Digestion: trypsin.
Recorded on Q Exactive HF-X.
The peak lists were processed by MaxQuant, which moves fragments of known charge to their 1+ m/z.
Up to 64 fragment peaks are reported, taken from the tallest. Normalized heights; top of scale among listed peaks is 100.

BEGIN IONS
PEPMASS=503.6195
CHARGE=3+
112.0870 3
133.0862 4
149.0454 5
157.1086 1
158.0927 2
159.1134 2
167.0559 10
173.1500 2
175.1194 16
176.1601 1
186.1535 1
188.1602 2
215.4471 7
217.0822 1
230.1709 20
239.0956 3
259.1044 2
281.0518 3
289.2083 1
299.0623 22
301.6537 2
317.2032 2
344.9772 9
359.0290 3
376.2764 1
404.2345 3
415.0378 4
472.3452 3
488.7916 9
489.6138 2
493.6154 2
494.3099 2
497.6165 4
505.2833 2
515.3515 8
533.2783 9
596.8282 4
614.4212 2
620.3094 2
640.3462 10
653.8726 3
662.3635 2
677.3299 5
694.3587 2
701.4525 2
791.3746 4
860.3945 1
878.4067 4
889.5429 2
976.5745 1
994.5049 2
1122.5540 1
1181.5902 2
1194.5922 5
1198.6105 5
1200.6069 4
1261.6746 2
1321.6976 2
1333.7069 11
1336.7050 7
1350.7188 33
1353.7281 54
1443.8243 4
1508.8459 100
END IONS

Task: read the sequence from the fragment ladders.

Precursor (3+) at m/z 503.6195: neutral mass 1507.837 Da.

Beginning at water plus a proton (19.018), read the y ions from the C-terminus:
y1 175.1194: +156.1016 = R
y? 889.5429: +714.4235 = an unread stretch
y? 976.5745: +87.0316 = S
Last y ion to MH+: 532.27 = an unread stretch

b ions: N-terminus first, starting mass one proton (1.007):
b1 317.2032: +316.1959 = S with the terminal +229.16
b2 404.2345: +87.0313 = S
b3 533.2783: +129.0438 = E
b4 620.3094: +87.0311 = S
b5 677.3299: +57.0205 = G
b6 791.3746: +114.0447 = N
b7 878.4067: +87.0321 = S
Final b -> MH+ less water: 612.43 = an unread stretch

b 878.4067 plus y 175.1194 differs from the neutral mass plus two protons by 456.33 = maybe K(+229.16) + V; order not shown

Combined: [+229.1629]-SSESGNS[456.33]R. These steps give only the mass of each gap.

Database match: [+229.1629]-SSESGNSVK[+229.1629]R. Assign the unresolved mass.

The gap of 456.33 is VK[+229.1629], calculated 456.326.
Peptide mass: 1507.836 Da (calculated).

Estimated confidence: confident, 99%
Fragment assignments:
1508.8459	prec
230.1709	intact tag
175.1194	y1
533.2783	b3
488.7916	y7++
515.3515	y2-NH3
677.3299	b5
596.8282	y9++
791.3746	b6
497.6165	prec-H2O+++
878.4067	b7
404.2345	b2
112.0870	R-NH3 immonium
317.2032	b1
701.4525	y4-NH3
620.3094	b4
505.2833	a3
614.4212	y3-NH3
158.0927	y1-NH3
889.5429	y6
976.5745	y7
860.3945	b7-H2O
157.1086	y1-H2O
289.2083	a1